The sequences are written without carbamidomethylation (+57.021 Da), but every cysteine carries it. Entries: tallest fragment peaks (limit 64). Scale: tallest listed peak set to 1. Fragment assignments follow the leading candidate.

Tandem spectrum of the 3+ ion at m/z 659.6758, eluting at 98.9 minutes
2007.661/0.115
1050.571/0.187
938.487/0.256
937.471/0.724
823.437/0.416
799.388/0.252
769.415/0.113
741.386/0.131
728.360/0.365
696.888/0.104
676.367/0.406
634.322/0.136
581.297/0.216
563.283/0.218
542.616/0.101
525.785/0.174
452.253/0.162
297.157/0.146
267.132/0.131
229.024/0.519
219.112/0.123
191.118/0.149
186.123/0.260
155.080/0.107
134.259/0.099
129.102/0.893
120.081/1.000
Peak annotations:
- Imm-F, 120.08
- b3-H2O(2+), 186.12
- int. AF-CO, 191.12
- int. AF, 219.11
- y2, 267.13
- y4, 452.25
- b9(2+), 525.79
- y5-H2O, 563.28
- y5, 581.30
- b6, 676.37
- y6, 728.36
- y7, 799.39
- b7, 823.44
- b8, 937.47
- b9, 1050.57
Sequences that fit:
* KFLDTAFNLQAFEGKTF	near certain
Formula: C94H137N21O26
Share of listed intensity explained: 64%
Bonds covered: 9 of 16
Taxon: Homo sapiens
Precursor neutral mass: 1976.006 Da

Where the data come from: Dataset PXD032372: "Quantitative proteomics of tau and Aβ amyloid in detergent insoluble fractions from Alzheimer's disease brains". Species of origin: Homo sapiens. Conditions of this sample: material: frontal cortex; clinical group: Alzheimer's disease. Proteins were cut into peptides with Lys-N. MS/MS on Orbitrap Eclipse, fragmentation by HCD.